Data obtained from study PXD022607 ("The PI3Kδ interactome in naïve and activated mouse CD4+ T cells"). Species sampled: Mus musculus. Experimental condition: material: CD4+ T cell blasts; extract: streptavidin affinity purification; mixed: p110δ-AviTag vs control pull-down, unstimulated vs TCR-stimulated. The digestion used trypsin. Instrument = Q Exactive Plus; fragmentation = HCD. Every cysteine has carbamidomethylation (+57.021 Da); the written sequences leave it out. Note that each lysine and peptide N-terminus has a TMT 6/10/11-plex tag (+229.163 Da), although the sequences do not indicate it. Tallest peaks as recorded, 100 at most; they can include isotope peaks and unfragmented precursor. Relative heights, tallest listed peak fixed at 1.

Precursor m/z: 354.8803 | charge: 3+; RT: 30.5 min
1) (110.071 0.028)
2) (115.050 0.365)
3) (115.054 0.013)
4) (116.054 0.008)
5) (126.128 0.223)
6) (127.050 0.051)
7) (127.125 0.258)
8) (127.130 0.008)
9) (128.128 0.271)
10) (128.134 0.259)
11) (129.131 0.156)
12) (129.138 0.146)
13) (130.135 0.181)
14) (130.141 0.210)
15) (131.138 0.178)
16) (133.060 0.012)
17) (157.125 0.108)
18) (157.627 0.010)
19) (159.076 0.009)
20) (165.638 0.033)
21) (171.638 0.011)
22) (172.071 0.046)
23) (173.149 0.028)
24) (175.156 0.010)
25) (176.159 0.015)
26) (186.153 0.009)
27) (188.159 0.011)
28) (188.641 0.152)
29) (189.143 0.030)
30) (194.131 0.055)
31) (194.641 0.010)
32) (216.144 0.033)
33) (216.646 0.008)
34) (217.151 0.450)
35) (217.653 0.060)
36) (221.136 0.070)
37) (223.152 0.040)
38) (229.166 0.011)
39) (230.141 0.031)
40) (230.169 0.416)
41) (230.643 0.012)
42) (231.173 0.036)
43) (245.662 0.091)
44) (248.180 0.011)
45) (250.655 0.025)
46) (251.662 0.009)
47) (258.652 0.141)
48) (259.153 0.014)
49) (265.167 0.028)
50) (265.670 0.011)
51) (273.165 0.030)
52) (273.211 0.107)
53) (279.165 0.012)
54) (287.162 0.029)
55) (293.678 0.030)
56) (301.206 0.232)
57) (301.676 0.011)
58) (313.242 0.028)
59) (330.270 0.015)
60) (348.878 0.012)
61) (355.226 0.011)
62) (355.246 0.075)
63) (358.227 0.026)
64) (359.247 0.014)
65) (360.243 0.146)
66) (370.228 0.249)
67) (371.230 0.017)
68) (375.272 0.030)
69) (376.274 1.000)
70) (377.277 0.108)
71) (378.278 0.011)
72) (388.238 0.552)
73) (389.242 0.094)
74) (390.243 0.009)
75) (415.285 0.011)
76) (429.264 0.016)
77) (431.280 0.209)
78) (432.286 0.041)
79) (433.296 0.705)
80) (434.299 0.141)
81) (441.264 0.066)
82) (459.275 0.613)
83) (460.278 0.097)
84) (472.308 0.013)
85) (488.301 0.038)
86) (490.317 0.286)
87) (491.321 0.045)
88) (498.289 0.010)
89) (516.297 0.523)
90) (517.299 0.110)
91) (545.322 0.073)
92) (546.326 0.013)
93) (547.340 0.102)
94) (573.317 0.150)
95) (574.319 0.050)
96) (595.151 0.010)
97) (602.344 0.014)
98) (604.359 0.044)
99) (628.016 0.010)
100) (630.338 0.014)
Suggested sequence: ASAGGGGK
Estimated probability: 99%
Modified residues: only the fixed ones
Elemental formula: C39[13C]8H81N11[15N]2O14
Intensity explained: 89%
Backbone bonds with an ion: 7 of 7
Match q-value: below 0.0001
Species: Mus musculus
Neutral mass: 1061.619 Da
Order not fixed by the main ion series: none
Annotation: 376.274 y1 | 188.641 y1++ | 433.296 y2 | 217.151 y2++ | 490.317 y3 | 245.662 y3++ | 547.340 y4 | 604.359 y5 | 301.206 b1 | 388.238 b2 | 459.275 b3 | 516.297 b4 | 573.317 b5 | 630.338 b6 | 359.247 y1-NH3 | 415.285 y2-H2O | 472.308 y3-H2O | 370.228 b2-H2O | 441.264 b3-H2O | 498.289 b4-H2O | 273.211 a1 | 360.243 a2 | 431.280 a3 | 488.301 a4 | 545.322 a5 | 602.344 a6 | 348.878 parent-H2O+++ | 115.050 int(GG) | 159.076 int(SA) | 172.071 int(GGG) | 230.169 whole tag | 126.128 reporter ion | 127.125 reporter ion | 127.130 reporter ion | 128.128 reporter ion | 128.134 reporter ion | 129.131 reporter ion | 129.138 reporter ion | 130.135 reporter ion | 130.141 reporter ion | 131.138 reporter ion | 116.054 int(GG) M+1 | 189.143 y1++ M+1 | 217.653 y2++ M+1 | 231.173 whole tag M+1 | 371.230 b2-H2O M+1 | 377.277 y1 M+1 | 378.278 y1 M+2 | 389.242 b2 M+1 | 390.243 b2 M+2 | 432.286 a3 M+1 | 434.299 y2 M+1 | 460.278 b3 M+1 | 491.321 y3 M+1 | 517.299 b4 M+1 | 546.326 a5 M+1 | 574.319 b5 M+1